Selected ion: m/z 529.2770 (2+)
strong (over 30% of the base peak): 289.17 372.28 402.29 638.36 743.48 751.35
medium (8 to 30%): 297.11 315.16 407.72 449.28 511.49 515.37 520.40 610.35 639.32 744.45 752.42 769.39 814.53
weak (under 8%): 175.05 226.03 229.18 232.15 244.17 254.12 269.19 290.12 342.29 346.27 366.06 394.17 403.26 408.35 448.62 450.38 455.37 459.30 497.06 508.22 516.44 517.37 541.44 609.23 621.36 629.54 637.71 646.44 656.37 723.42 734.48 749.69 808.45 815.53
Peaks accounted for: 232.15 is y2; 289.17 is y3; 402.29 is y4; 515.37 is y5; 646.44 is y6; 743.48 is y7; 372.28 is y7 2+; 814.53 is y8; 407.72 is y8 2+; 244.17 is b2; 315.16 is b3; 656.37 is b6; 769.39 is b7; 226.03 is b2-H2O; 297.11 is b3-H2O; 394.17 is b4-H2O; 638.36 is b6-H2O; 751.35 is b7-H2O; 808.45 is b8-H2O; 520.40 is precursor-H2O 2+; 403.26 is y4 isotope; 516.44 is y5 isotope; 744.45 is y7 isotope; 815.53 is y8 isotope
Interpretation: ENAPMIIGGR (prob. 99%)
Modified residues: none | Formula: C44H76N14O14S | Precursor mass error: +0.8 ppm | Intensity explained: 84% | Bond coverage: 7 of 9 | Taxon: Clostridioides difficile

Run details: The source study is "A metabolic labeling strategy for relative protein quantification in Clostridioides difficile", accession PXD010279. The specimen is from Clostridioides difficile 630. The sample: strain: 630Δerm; material: cells; extract: cytosolic protein fraction; medium: brain heart infusion (BHI) complex medium; time: late exponential phase; internal standard: 15N-labelled cells grown on 15N-CDCM. Cleaved with trypsin. Note that the data were acquired on LTQ Orbitrap Velos with CID fragmentation. MS2 resolution: low (0.5 m/z tolerance).